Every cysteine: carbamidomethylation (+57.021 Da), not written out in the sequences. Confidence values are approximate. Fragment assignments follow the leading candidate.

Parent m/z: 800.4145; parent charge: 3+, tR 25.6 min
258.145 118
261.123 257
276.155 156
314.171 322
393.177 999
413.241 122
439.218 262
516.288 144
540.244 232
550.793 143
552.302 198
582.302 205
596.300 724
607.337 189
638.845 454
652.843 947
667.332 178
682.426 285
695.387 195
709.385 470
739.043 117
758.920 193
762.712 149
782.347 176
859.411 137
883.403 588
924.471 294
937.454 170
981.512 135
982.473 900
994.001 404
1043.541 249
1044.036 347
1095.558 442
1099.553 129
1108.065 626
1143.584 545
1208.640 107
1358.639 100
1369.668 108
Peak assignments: y2 at 276.16; y3 at 439.22; y4 at 552.30; y5 at 667.33; y6 at 782.35; y7 at 883.40; y8 at 982.47; y9 at 1095.56; y10 at 1208.64; y14++ at 859.41; y15++ at 937.45; y16++ at 994.00; y17++ at 1043.54; y18++ at 1108.07; y18+++ at 739.04; y19++ at 1143.58; b3 at 314.17; b4 at 413.24; b6 at 682.43; b9++ at 516.29; b10++ at 596.30; b11++ at 652.84; b12++ at 709.39; b13++ at 758.92; b16++ at 924.47; y2-H2O at 258.15; y18-NH3++ at 1099.55; y17++ iso1 at 1044.04
Proposed peptides: {"IAEVLRPHDCLIVTDDIYEK": 0.99}
Molecular formula: C106H171N27O34S | Calculated mass: 2398.2202 Da | Mass error: +0.6 ppm | Bond coverage: 16 of 19 | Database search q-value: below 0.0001 | Source protein: Aminotransferase (MXAN_3386, Q1D6Z0) | Protein positions: 188-207 | Order taken from the database: P7-D9, E19-K20

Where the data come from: The sample was prepared from Myxococcus xanthus DK 1622. The sample was digested using trypsin. Which instrument and fragmentation? Orbitrap Exploris 480 and HCD.